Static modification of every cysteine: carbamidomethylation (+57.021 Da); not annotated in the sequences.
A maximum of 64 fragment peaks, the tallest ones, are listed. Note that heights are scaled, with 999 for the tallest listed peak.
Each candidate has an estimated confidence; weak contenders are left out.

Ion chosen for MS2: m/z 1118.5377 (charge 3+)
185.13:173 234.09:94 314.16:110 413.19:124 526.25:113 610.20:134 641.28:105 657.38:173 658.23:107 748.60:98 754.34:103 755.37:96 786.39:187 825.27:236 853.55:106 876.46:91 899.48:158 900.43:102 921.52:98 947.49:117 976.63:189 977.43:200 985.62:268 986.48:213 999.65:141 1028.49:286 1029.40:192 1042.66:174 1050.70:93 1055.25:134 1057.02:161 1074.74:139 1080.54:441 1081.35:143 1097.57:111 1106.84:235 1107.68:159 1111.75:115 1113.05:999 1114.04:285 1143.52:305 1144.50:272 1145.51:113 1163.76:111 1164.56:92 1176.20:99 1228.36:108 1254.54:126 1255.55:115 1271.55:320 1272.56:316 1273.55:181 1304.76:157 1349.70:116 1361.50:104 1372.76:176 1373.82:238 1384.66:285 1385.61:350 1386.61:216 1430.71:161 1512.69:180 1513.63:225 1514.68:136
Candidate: DAGDK[Label:13C(6)15N(2)]DK[Label:13C(6)15N(2)]EQELSEEDK[Label:13C(6)15N(2)]QLQDELEMLVER[Label:13C(6)15N(4)] (confidence 0.99)
PTMs: a heavy SILAC label on K5, a heavy SILAC label on K7, a heavy SILAC label on K16 and a heavy SILAC label on R28 | Molecular formula: C112[13C]24H223N27[15N]10O57S | Intensity explained: 48% | Species: Homo sapiens
Peak labels: 185.13 (y1+), 314.16 (y2+), 413.19 (y3+), 526.25 (y4+), 610.20 (b6+), 657.38 (y5+), 786.39 (y6+), 853.55 (b15++), 899.48 (y7+), 900.43 (y7+ isotope), 921.52 (b16++), 976.63 (b17-H2O++), 985.62 (b17++), 1028.49 (y8+), 1029.40 (y8+ isotope), 1055.25 (y17++), 1080.54 (y27+++), 1111.75 (y18++), 1143.52 (y9+), 1144.50 (y9+ isotope), 1163.76 (b20++), 1176.20 (y19++), 1228.36 (b21++), 1254.54 (y10-NH3+), 1255.55 (y10-NH3+ isotope), 1271.55 (y10+), 1272.56 (y10+ isotope), 1304.76 (y21++), 1372.76 (y22++), 1384.66 (y11+), 1512.69 (y12+)

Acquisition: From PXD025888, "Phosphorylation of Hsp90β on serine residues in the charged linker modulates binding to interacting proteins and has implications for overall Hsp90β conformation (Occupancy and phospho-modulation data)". Sampled organism(s): Homo sapiens. Spectrometer: Orbitrap Fusion. MS2 resolution: low (0.5 m/z tolerance).